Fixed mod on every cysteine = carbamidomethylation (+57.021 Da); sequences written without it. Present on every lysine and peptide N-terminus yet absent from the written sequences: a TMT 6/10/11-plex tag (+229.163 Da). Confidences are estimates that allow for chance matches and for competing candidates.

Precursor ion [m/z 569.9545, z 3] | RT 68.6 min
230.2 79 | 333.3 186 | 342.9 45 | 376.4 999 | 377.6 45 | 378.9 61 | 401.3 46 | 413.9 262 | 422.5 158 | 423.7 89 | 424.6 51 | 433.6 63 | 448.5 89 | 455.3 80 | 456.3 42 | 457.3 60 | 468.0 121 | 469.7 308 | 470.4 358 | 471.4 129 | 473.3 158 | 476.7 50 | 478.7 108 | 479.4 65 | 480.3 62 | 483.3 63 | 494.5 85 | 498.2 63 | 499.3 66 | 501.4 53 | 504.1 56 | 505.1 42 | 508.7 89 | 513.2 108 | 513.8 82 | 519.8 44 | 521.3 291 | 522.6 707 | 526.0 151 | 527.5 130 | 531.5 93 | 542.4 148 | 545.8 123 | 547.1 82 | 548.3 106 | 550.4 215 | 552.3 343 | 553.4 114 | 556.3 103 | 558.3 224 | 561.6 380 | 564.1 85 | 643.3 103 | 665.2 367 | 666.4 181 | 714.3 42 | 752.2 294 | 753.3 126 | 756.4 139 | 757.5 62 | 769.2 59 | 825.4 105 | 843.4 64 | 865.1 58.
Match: GEIGGLSLSPS(ph)PER
Conf.: 0.98
Molecular formula: C67[13C]4H120N18[15N]O27P | Explained intensity: 39% | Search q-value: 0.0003 | Measured neutral mass: 1706.842 Da
Ions assigned: 401.3 -> y3; 665.2 -> y5; 333.3 -> y5(2+); 752.2 -> y6; 476.7 -> y8(2+); 561.6 -> y10(2+); 643.3 -> b5; 756.4 -> b6; 843.4 -> b7; 422.5 -> b7(2+); 478.7 -> b8(2+); 522.6 -> b9(2+); 469.7 -> b8-H2O(2+); 501.4 -> a3; 558.3 -> a4; 564.1 -> precursor-H2O(3+); 666.4 -> y5 iso1; 753.3 -> y6 iso1; 757.5 -> b6 iso1

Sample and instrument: Sample species: Homo sapiens. Recorded for this sample: strain: HEK293T; material: cells; extract: phosphopeptide enrichment (Fe-NTA); fraction: 5. Digest: trypsin. The instrument was Orbitrap Fusion Lumos, and the fragmentation method was CID. Fragment tolerance: 0.5 m/z.